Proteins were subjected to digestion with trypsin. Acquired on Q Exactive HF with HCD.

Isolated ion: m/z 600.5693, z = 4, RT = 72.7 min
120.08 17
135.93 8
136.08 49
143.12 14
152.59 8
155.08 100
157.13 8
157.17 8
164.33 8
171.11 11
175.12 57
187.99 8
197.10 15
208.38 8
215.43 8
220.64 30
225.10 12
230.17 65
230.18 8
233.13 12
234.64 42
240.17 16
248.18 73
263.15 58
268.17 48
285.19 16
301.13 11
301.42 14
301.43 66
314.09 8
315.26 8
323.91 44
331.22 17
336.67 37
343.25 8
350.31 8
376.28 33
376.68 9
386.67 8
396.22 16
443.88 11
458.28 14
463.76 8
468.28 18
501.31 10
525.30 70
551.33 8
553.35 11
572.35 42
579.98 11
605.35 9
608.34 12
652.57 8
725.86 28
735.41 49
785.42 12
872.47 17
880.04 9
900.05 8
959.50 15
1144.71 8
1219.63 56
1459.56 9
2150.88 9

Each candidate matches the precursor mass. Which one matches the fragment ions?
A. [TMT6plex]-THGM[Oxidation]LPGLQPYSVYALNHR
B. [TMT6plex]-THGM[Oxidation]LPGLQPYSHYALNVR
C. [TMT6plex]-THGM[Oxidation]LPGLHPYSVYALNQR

Answer: B
Matched b and y ion counts: 11 for A, 14 for B and 8 for C.

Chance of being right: 99%
Peak annotations: 136.08 [Imm-Y] | 175.12 [y1+] | 230.17 [tag ion] | 234.64 [b2++] | 263.15 [b3++] | 268.17 [internal LPG] | 331.22 [b1+] | 336.67 [b4++] | 396.22 [internal PGLQ] | 468.28 [b2+] | 501.31 [y4+] | 525.30 [b3+] | 572.35 [y5+] | 608.34 [b4-CH4SO+] | 735.41 [y6+] | 785.42 [b5+] | 872.47 [y7+] | 959.50 [y8+] | 1219.63 [y10+]